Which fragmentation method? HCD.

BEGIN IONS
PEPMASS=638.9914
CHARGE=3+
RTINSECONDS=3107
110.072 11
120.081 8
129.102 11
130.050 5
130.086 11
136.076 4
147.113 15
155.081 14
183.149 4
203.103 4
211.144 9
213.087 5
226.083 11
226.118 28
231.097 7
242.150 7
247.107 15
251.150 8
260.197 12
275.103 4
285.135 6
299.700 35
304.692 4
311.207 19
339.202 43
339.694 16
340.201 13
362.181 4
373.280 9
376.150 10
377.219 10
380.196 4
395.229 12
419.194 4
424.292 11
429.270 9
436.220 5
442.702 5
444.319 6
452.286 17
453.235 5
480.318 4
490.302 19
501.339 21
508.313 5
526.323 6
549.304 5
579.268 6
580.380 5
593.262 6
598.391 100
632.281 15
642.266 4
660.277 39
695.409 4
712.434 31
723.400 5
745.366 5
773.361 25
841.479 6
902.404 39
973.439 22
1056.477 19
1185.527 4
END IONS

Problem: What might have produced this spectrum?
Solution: [-17.0265]-QYTFHLEATENPGALIK
Confidence: 99%
Not ruled out: n/a

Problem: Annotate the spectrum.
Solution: 598.39 (y6); 339.20 (internal-PGAL); 902.40 (b7); 660.28 (b5); 299.70 (y6++); 712.43 (y7); 226.12 (internal-PGA); 773.36 (b6); 973.44 (b8); 501.34 (y5); 1056.48 (b9-H2O); 452.29 (internal-PGALI); 147.11 (y1); 247.11 (a2); 632.28 (a5); 155.08 (internal-PG); 260.20 (y2); 130.09 (y1-NH3); 110.07 (Imm-H); 129.10 (y1-H2O); 376.15 (b3); 373.28 (y3); 251.15 (internal-HL); 120.08 (Imm-F); 242.15 (internal-GAL); 231.10 (internal-TE); 444.32 (y4); 285.14 (internal-FH); 841.48 (y8); 593.26 (b10-H2O++); 213.09 (internal-TE-H2O); 745.37 (a6); 442.70 (b7-H2O++); 136.08 (Imm-Y); 203.10 (internal-TE-CO); 695.41 (y7-NH3); 642.27 (b5-H2O); 380.20 (internal-HLE); 1185.53 (b10-H2O); 362.18 (internal-HLE-H2O); 275.10 (b2)

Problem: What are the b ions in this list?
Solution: b2, b3, b5, b6, b7 and b8.

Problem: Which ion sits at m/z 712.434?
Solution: The annotation at m/z 712.434 is y7, which stands for the last 7 residues (NPGALIK), charge 1+.

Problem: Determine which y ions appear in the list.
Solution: y1, y2, y3, y4, y5, y6, y7 and y8.

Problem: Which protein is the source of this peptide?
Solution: Ribulose-phosphate 3-epimerase (RPE, Q96AT9), residues 90 to 106.